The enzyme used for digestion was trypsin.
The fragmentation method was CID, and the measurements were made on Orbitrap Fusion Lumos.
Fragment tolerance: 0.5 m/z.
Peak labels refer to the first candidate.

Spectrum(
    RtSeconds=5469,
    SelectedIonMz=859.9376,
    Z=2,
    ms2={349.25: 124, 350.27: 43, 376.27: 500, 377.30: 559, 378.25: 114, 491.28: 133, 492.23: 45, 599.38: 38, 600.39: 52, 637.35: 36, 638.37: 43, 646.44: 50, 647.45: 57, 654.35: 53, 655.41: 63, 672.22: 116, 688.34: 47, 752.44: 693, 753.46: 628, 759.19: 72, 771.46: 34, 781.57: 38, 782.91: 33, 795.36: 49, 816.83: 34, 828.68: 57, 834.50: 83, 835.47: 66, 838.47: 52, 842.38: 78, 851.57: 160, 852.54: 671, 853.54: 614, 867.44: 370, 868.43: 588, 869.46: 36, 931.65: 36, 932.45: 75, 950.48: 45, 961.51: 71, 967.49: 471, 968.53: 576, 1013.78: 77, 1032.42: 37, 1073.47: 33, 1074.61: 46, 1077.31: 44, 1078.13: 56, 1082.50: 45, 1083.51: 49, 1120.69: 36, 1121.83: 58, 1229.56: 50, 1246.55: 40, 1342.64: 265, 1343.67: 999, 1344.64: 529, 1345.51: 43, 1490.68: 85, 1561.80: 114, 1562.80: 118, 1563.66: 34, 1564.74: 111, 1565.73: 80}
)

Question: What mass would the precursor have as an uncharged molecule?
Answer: Subtract 1.00728 from the m/z and multiply the result by 2: 1717.861 Da.

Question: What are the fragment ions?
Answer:
m/z 376.27: y1 +K(+229.16)
m/z 491.28: y2 +D
m/z 654.35: y3 +Y
m/z 852.54: y5 +PT
m/z 967.49: y6 +D
m/z 1082.50: y7 +D
m/z 1342.64: y9 +PY
m/z 672.22: y9++
m/z 377.30: b1 +(+229.16)-F
m/z 752.44: b4 +PYD
m/z 867.44: b5 +D
m/z 1343.67: b9
m/z 834.50: y5-H2O
m/z 950.48: y6-NH3
m/z 349.25: a1
m/z 378.25: b1 13C
m/z 492.23: y2 13C
m/z 1344.64: b9 13C

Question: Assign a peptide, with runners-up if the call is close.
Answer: (+229.16)-FPYDDPTYDK(+229.16) [99%]

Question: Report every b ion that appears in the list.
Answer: b1, b4, b5 and b9.